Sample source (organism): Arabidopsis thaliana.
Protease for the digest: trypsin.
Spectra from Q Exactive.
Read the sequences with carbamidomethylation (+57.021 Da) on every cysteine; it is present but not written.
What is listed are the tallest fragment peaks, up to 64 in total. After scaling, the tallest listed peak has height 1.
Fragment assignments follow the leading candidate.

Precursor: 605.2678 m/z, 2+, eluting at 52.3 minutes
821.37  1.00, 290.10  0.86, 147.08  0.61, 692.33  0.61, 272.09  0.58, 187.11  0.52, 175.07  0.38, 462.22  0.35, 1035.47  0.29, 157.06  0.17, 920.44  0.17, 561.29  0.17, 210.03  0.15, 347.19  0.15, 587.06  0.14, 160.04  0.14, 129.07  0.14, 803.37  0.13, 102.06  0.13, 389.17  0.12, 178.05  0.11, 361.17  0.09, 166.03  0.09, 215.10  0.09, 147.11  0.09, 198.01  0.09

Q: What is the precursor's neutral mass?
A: Subtract 1.00728 from the m/z and multiply the result by 2: 1208.521 Da.

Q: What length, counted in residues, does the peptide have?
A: Number of residues: 11.

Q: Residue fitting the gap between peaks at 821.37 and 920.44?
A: Measured gap 99.07 versus residue mass 99.07: a match to valine (V).

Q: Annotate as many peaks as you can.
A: 102.06 imm. E; 147.08 a2; 147.11 y1; 157.06 b2-H2O; 175.07 b2; 187.11 int. DV-CO; 215.10 int. DV; 272.09 b3-H2O; 290.10 b3; 347.19 y3; 389.17 b4; 462.22 y4; 561.29 y5; 692.33 y6; 821.37 y7; 920.44 y8; 1035.47 y9

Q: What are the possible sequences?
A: SSDVEMVDAEK 0.99